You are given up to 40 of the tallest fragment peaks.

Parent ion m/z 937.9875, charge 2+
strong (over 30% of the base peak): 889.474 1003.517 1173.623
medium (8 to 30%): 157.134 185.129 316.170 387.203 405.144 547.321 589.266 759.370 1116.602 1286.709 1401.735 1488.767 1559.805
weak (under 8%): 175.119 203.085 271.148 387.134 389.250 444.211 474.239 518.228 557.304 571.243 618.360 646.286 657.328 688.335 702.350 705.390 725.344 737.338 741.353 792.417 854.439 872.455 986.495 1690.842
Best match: AIMASDLGLNPSSAGTTIR
Conf.: firm
Calculated mass: 1873.9568 Da | Explained intensity: 91% | Bonds covered: 15 of 18 | Species: Photorhabdus laumondii | Order not fixed by the main ion series: A1-I2, G15-T16, T17-I18
Peak identities:
157.134 a2
175.119 y1
185.129 b2
203.085 internal MA
316.170 b3
387.203 b4
389.250 y3
405.144 internal MASD
474.239 b5
547.321 y5
589.266 b6
618.360 y6
702.350 b7
705.390 y7
741.353 b8-H2O
759.370 b8
792.417 y8
854.439 b9-H2O
872.455 b9
889.474 y9
986.495 b10
1003.517 y10
1116.602 y11
1173.623 y12
1286.709 y13
1401.735 y14
1488.767 y15
1559.805 y16
1690.842 y17

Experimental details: This sample is of Photorhabdus laumondii origin. Cell pellets lysed in deoxycholate buffer, reduced with TCEP, alkylated with chloroacetamide, trypsin digested, desalted on C18 spin columns; nanoLC C18 30 min gradient on Q Exactive Plus, label-free quantification. The proteins underwent trypsin digestion.